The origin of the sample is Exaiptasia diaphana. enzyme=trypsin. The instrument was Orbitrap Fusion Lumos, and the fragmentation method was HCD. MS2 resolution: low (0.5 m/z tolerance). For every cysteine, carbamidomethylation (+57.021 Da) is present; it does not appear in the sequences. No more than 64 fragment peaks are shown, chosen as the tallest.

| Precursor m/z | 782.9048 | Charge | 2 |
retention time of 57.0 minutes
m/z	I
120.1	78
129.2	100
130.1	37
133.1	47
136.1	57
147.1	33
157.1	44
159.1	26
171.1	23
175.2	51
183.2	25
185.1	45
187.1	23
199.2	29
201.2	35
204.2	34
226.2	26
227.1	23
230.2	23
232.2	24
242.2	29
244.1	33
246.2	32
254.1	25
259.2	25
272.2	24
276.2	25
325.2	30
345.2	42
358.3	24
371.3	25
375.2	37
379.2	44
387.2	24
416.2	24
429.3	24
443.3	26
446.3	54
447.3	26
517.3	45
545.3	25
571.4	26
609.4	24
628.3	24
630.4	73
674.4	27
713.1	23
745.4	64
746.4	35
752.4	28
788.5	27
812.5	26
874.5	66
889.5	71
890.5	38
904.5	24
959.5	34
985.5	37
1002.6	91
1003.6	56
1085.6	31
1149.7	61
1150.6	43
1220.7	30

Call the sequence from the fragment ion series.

The precursor, m/z 782.9048 with charge state 2+, has neutral mass 1563.795 Da.

Beginning at water plus a proton (19.018), read the y ions from the C-terminus:
y1 147.1: +128.1 = K/Q
y2 246.2: +99.1 = V
y3 375.2: +129.0 = E
y4 446.3: +71.1 = A
y 788.5: +342.2 = possibly R + W (order not shown)
y 889.5: +101.0 = T
y 1002.6: +113.1 = L/I
y 1149.7: +147.1 = F
y 1220.7: +71.0 = A
Step from the final y ion to the whole peptide (MH+): 344.1 = an unassigned stretch

b ions, from the N-terminus, starting at a proton (1.007):
b2 185.1: +184.1 = possibly A + L/I, or P + S (order not shown)
b3 345.2: +160.1 = C(+57.02)
b4 416.2: +71.0 = A

These steps get as far as {184.1}CAFLT{342.2}AEV(K/Q), leaving the gaps open. L is written for L/I.

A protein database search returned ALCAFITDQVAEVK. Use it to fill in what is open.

- AL: calculated 184.121, observed 184.1
- DQV: calculated 342.154, observed 342.2
Calculated mass 1563.797 Da; observed 1563.795 Da.

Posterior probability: 99%
Interpreted peaks:
120.1 imm F
129.2 y1-H2O
147.1 y1
157.1 a2
185.1 b2
246.2 y2
345.2 b3
358.3 y3-NH3
375.2 y3
416.2 b4
429.3 y4-NH3
446.3 y4
545.3 y5 or b5-H2O
788.5 y7
874.5 b8-H2O
889.5 y8
890.5 y8 isotope
1002.6 y9
1003.6 y9 isotope
1149.7 y10
1150.6 y10 isotope
1220.7 y11